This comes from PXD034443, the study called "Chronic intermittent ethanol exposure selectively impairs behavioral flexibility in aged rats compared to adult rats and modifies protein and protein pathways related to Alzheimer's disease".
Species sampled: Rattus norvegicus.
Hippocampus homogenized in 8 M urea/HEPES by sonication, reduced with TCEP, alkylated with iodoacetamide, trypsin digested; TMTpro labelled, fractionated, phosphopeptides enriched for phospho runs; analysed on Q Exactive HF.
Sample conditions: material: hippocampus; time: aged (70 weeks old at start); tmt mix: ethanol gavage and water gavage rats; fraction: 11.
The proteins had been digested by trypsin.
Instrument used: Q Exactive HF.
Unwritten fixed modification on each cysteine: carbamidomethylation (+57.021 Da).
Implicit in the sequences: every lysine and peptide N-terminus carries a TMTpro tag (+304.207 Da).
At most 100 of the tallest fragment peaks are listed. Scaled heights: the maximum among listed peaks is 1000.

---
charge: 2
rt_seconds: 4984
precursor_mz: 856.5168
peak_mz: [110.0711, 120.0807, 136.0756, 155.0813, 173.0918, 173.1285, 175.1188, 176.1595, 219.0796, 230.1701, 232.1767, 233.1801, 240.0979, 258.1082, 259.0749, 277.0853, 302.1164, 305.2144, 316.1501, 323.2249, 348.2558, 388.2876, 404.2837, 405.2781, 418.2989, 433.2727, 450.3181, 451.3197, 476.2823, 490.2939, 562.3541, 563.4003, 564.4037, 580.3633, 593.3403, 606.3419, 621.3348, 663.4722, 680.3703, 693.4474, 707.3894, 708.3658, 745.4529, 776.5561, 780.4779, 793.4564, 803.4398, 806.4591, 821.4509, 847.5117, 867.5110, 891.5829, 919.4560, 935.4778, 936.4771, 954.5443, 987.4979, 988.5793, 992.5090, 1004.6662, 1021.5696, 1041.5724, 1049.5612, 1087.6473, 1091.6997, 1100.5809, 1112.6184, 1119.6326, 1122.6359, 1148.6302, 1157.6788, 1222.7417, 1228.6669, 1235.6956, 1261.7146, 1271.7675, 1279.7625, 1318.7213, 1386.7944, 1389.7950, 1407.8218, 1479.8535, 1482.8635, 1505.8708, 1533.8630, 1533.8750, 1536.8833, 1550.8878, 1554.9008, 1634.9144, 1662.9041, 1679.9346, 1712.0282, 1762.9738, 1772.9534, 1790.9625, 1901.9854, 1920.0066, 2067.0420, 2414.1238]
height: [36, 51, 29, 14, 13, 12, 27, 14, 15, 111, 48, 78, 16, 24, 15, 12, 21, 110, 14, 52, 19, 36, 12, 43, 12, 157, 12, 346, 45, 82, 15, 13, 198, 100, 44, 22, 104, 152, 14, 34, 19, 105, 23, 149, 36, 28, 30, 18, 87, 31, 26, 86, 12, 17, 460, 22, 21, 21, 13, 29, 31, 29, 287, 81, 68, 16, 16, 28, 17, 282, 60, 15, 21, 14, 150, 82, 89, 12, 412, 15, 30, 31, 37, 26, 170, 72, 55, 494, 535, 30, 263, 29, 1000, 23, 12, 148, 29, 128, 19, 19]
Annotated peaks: y1 (451.32) | y2 (564.40) | y3 (663.47) | y4 (776.56) | y5 (891.58) | y6 (1004.67) | y7 (1091.70) | y8 (1222.74) | y9 (1279.76) | b1 (433.27) | b2 (490.29) | b3 (621.33) | b4 (708.37) | b5 (821.45) | b6 (936.48) | b7 (1049.56) | b8 (1148.63) | b9 (1261.71) | b5-H2O (803.44) | b6-NH3 (919.46) | a1 (405.28) | a3 (593.34) | a4 (680.37) | a5 (793.46) | a7 (1021.57) | parent-H2O(2+) (847.51) | parent (1712.03) | internal-SLD (316.15) | intact tag (305.21)
Peptide call: QGMSLDIVLK
Confidence in the match: almost certain
Chemical formula: C64[13C]14H136N14[15N]4O21S | Protein match: PRKCA-binding protein (Pick1, Q9EP80) | Taxon: Rattus norvegicus | Residues the ladder does not order: none